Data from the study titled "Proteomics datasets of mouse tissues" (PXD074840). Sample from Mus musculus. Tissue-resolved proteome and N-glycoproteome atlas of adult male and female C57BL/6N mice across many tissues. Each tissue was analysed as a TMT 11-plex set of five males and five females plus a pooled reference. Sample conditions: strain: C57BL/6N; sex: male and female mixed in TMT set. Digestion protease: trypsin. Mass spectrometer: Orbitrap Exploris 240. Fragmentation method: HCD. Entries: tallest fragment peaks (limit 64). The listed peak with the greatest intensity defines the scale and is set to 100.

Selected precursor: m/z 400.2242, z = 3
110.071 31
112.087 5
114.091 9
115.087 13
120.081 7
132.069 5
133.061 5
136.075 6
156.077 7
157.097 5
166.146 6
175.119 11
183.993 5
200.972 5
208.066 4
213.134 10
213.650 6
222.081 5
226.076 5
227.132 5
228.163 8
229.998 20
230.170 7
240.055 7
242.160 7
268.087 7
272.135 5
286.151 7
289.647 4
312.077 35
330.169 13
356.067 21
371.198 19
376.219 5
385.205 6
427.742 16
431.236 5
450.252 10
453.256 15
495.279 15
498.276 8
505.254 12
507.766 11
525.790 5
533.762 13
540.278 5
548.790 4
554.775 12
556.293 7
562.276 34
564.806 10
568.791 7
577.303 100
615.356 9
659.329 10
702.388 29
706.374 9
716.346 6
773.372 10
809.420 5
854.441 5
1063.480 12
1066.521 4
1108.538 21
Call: (tmt)-VPNMPQQR, 85%; (tmt)-VPNPMQQR, 5%
Mods: a TMT 6/10/11-plex tag on the N-terminus
Molecular formula: C48[13C]4H88N15[15N]O14S
Explained intensity: 9%
Bond coverage: 4 of 7
From protein: Ataxin-2 (Atxn2, O70305)
Organism: Mus musculus
Measured neutral mass: 1197.651 Da
Interpreted peaks (top candidate):
112.087 → R-17 immonium
175.119 → y1
230.170 → cleaved tag
286.151 → y2-17
330.169 → y5^2
431.236 → y3
659.329 → y5
773.372 → y6